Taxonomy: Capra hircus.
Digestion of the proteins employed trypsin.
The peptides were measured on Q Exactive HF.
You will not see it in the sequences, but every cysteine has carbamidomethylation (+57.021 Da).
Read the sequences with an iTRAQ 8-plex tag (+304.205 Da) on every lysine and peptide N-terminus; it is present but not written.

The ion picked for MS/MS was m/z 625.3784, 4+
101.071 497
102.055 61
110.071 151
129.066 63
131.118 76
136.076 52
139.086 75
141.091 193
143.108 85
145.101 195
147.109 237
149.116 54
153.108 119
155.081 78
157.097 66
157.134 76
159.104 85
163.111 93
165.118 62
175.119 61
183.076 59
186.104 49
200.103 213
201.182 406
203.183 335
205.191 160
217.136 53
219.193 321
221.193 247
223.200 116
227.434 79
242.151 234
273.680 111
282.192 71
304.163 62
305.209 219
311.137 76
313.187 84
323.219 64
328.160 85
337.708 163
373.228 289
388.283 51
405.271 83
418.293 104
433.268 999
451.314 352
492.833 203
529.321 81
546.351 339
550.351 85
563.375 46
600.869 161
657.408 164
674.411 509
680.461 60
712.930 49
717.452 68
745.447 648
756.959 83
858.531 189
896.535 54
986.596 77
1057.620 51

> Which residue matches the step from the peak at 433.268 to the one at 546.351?
Subtraction gives 113.083, which matches the residue mass of leucine or isoleucine (L/I) (113.084).

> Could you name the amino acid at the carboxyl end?
Lysine [K].

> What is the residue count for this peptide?
Length: 14 residues.

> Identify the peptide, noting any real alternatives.
QLQALQAQLTDTKK
Estimated confidence: 99%

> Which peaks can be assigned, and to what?
451.314 y1, 492.833 y3++, 550.351 y4++, 600.869 y5++, 657.408 y6++, 756.959 y8++, 433.268 b1, 546.351 b2, 674.411 b3, 745.447 b4, 858.531 b5, 986.596 b6, 1057.620 b7, 712.930 y7-NH3++, 529.321 b2-NH3, 405.271 a1, 717.452 a4, 313.187 internal-LQA, 328.160 internal-QAQ, 101.071 immonium Q, 305.209 intact tag